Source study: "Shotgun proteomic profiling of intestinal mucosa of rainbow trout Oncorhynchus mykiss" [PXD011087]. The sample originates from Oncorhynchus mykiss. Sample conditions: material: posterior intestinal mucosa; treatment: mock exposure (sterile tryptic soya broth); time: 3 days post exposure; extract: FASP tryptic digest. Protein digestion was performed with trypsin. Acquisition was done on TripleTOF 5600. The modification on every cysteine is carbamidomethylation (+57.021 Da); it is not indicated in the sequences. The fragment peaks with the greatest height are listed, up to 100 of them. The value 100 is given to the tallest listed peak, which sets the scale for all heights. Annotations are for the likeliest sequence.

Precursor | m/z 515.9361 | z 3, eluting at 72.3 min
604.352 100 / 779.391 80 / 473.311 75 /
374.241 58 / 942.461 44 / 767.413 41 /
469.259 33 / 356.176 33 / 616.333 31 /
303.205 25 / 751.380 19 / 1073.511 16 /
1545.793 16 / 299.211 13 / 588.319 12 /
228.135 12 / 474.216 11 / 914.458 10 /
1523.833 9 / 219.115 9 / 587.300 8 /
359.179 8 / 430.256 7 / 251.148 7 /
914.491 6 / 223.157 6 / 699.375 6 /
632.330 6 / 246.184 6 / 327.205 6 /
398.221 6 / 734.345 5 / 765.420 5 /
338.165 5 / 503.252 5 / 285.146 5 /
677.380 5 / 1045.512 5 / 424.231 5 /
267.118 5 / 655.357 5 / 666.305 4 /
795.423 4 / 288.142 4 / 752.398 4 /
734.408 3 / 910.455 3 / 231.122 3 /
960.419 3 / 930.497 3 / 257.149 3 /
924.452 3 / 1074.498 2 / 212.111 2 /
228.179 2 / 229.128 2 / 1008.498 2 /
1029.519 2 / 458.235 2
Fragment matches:
| m/z | ion |
|---|---|
| 219.115 | b2+ |
| 228.135 | int. VAG |
| 246.184 | y2+ |
| 303.205 | y3+ |
| 327.205 | int. VAGV |
| 338.165 | b3-H2O+ |
| 356.176 | b3+ |
| 359.179 | int. MVAG |
| 374.241 | y4+ |
| 398.221 | int. FHI |
| 469.259 | b4+ |
| 473.311 | y5+ |
| 587.300 | y10-NH3++ |
| 604.352 | y6+ |
| 616.333 | b5+ |
| 767.413 | y7+ |
| 779.391 | b6+ |
| 914.458 | a7+ |
| 924.452 | b7-H2O+ |
| 930.497 | y8+ |
| 942.461 | b7+ |
| 1073.511 | b8+ |
Rank 1: AFHIFYYMVAGVK
Match probability: 0.99
Also possible: none
Mass error: +1.0 ppm
Explained intensity: 75%
Precursor neutral mass: 1544.786 Da
Order taken from the database: A1-F2, V12-K13